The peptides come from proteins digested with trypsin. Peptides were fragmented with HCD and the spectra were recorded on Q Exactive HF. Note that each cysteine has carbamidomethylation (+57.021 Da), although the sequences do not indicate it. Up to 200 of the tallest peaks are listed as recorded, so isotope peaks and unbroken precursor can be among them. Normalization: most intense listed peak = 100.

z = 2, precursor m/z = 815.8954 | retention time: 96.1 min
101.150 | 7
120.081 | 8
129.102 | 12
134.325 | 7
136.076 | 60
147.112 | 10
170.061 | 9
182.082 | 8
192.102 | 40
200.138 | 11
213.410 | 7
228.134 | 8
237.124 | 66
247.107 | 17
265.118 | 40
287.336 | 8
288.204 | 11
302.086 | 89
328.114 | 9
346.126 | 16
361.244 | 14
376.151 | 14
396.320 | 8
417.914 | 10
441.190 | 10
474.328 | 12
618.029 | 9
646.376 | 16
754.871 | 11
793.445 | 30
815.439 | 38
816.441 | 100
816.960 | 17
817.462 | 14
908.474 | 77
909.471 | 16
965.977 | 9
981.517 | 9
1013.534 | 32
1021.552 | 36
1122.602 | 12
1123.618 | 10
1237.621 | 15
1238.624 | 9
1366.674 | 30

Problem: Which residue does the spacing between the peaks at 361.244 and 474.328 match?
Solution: The gap comes to 113.084. The residue that fits is leucine or isoleucine (L/I), residue mass 113.084.

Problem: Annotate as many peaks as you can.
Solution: 908.47 -> y8, 237.12 -> a2, 136.08 -> Y immonium, 265.12 -> b2, 1021.55 -> y9, 793.45 -> y7, 1366.67 -> y12, 247.11 -> b2-H2O, 909.47 -> y8 M+1, 346.13 -> internal TED, 646.38 -> y6, 1237.62 -> y11, 376.15 -> b3-H2O, 361.24 -> y3, 474.33 -> y4, 129.10 -> y1-H2O, 1122.60 -> y10, 147.11 -> y1, 1238.62 -> y11 M+1, 328.11 -> internal TED-H2O, 120.08 -> F immonium

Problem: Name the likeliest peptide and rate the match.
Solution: YTEDTLDFGDITLK
Confidence: 0.99
Other possibilities: none found